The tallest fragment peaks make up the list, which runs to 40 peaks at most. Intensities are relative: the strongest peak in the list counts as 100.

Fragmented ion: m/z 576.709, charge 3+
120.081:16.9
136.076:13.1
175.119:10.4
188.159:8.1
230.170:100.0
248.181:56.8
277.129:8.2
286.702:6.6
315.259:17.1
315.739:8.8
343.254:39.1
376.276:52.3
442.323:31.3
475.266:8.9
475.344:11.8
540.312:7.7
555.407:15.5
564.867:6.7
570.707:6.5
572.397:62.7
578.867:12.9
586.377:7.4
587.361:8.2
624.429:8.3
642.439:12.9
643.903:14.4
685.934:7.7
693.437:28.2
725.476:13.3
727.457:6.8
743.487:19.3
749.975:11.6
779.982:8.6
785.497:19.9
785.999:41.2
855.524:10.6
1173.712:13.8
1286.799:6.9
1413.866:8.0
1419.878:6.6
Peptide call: (+229.16)-LVLSTLSGRPVK(+229.16) (99%)
Modifications: a TMT 6/10/11-plex tag on the N-terminus and a TMT 6/10/11-plex tag on K12
Chemical formula: C73[13C]8H144N18[15N]2O20
Explained intensity: 65%
Backbone bonds with an ion: 8 of 11
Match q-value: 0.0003
Protein: RNA 3'-terminal phosphate cyclase-like protein (RCL1, Q9Y2P8)
Position in protein: 20-31
Assignments: {"y1": 376.276, "y2": 475.344, "y3": 572.397, "y3++": 286.702, "y9": 1173.712, "y9++": 587.361, "y10": 1286.799, "y10++": 643.903, "y11++": 693.437, "b1": 343.254, "b2": 442.323, "b3": 555.407, "b4": 642.439, "b5": 743.487, "b9++": 578.867, "y6-NH3": 855.524, "b4-H2O": 624.429, "b5-H2O": 725.476, "a1": 315.259, "precursor-H2O+++": 570.707, "cleaved tag": 230.170}

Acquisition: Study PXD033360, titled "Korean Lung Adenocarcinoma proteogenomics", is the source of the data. The material is from Homo sapiens. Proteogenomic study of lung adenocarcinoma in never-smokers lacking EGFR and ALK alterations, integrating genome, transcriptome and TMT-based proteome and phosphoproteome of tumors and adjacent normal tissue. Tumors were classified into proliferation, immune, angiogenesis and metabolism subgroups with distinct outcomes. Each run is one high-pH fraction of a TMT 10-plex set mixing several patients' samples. Experimental condition: material: lung tissue; clinical group: never-smoker lung adenocarcinoma without EGFR or ALK alteration; extract: tryptic peptides, high-pH reversed-phase fraction, global proteome; fraction: 18. Digestion of the proteins employed trypsin. Instrument used: Q Exactive. Fragmentation used: HCD.